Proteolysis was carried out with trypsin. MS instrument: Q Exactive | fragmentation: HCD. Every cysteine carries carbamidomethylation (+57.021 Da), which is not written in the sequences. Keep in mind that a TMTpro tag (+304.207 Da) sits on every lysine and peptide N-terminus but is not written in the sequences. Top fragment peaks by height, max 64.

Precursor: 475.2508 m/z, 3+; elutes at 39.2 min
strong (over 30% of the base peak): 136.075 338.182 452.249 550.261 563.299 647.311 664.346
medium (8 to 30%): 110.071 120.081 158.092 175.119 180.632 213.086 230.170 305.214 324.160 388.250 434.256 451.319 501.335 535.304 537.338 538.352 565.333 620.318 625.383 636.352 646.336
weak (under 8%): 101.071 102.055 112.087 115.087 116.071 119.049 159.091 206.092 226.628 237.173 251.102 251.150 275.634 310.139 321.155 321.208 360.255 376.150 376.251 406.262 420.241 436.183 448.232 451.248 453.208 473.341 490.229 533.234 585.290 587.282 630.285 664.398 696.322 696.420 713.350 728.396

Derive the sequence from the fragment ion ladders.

Precursor neutral mass is 1422.731 Da (m/z 475.2508, charge state 3+).

Start at 19.018 (water plus a proton) and follow the y series from the C-terminus:
y1 175.119: +156.101 = R
y2 338.182: +163.063 = Y
y3 453.208: +115.026 = D
y4 550.261: +97.053 = P
y5 647.311: +97.050 = P
Delta mass, final y ion to intact peptide (MH+): 776.43 = a gap, left open

b ions: N-terminus first, starting mass one proton (1.007):
b1 434.256: +433.249 = E with the terminal +304.21
b2 563.299: +129.043 = E
b3 664.346: +101.047 = T

Between the cleavages of b 664.346 and y 647.311, by the precursor mass: 113.09 = L/I

The assignment is EETIPPDYR, and calculation gives its mass as 1422.732 Da. The mass differences alone cannot distinguish L from I.

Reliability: secure, 99%
Assignments:
m/z 102.055: E immonium
m/z 112.087: R-NH3 immonium
m/z 136.075: Y immonium
m/z 158.092: y_1-NH3
m/z 175.119: y_1
m/z 213.086: PD internal
m/z 275.634: y_4++
m/z 305.214: intact tag
m/z 310.139: PPD internal
m/z 321.155: y_2-NH3
m/z 324.160: y_5++
m/z 338.182: y_2
m/z 376.150: PDY internal
m/z 406.262: a_1
m/z 434.256: b_1
m/z 436.183: y_3-NH3
m/z 453.208: y_3
m/z 533.234: y_4-NH3
m/z 535.304: a_2
m/z 550.261: y_4
m/z 563.299: b_2
m/z 630.285: y_5-NH3
m/z 636.352: a_3
m/z 646.336: b_3-H2O
m/z 647.311: y_5
m/z 664.346: b_3